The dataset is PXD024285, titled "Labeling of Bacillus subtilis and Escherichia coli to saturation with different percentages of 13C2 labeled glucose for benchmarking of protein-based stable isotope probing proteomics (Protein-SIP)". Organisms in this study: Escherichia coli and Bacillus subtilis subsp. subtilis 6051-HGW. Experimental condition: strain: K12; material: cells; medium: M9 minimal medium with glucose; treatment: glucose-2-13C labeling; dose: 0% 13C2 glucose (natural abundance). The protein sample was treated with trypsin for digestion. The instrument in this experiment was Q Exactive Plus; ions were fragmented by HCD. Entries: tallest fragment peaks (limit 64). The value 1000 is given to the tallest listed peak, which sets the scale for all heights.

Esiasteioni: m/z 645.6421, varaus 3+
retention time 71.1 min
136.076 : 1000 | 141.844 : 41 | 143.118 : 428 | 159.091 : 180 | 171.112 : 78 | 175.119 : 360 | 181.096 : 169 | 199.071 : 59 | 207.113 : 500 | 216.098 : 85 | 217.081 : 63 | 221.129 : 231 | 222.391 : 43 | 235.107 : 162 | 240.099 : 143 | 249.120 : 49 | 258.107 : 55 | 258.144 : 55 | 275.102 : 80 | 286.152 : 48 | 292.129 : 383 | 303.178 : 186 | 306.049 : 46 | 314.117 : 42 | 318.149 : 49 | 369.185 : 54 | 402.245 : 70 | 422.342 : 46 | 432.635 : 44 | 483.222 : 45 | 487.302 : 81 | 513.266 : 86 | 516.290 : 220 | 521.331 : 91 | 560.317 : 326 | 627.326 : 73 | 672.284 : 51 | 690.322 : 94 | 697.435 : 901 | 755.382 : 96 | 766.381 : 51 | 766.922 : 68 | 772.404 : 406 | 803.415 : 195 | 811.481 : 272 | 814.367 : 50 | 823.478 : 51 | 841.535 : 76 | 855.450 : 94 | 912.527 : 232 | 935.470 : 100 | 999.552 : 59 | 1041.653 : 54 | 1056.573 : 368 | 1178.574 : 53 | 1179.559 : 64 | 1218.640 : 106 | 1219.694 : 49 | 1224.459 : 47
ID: GISEQELNEYQQNVQR, 0.99
Error: -4.4 ppm | Matched intensity: 34% | Cleavages seen: 8 of 15 | Protein: Probable zinc protease PqqL (pqqL, P31828) | Taxon: Escherichia coli | Observed mass: 1933.904 Da
Interpreted peaks: 136.076 = imm Y, 143.118 = a2, 171.112 = b2, 175.119 = y1, 258.144 = b3, 286.152 = y2-NH3, 303.178 = y2, 402.245 = y3, 516.290 = y4, 627.326 = y5-NH3, 755.382 = y6-NH3, 772.404 = y6, 935.470 = y7